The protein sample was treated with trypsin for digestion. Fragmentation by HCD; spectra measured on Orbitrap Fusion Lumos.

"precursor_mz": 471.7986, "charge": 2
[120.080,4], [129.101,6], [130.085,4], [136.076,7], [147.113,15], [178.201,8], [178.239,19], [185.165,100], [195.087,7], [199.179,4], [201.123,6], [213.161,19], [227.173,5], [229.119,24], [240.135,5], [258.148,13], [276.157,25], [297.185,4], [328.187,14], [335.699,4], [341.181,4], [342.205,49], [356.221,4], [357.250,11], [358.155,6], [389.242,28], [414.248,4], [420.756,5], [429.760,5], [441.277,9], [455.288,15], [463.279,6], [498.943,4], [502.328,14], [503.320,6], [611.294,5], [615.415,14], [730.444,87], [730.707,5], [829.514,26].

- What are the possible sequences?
  LVDLLIEK - very strong, 99%

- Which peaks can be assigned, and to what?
  - 185.165: a2
- 730.444: y6
- 342.205: int(DLL)
- 389.242: y3
- 829.514: y7
- 276.157: y2
- 229.119: int(DL)
- 213.161: b2
- 147.113: y1
- 455.288: int(DLLI)
- 615.415: y5
- 502.328: y4
- 328.187: b3
- 258.148: y2-H2O
- 441.277: b4
- 463.279: p-NH3 2+
- 130.085: y1-NH3
- 356.221: int(LIE)

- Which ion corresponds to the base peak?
  m/z 185.165 is assigned as a2, that is, the first 2 residues (LV), charge 1+, minus CO.

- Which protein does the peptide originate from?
  ATP-dependent zinc metalloprotease FtsH (ftsH, Q1XDF9, Pyropia yezoensis), residues 593 to 600 (not unique: other genes encoding it, 1).

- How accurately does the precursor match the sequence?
  Since the calculated m/z is 471.7971, the error works out to +3.1 ppm.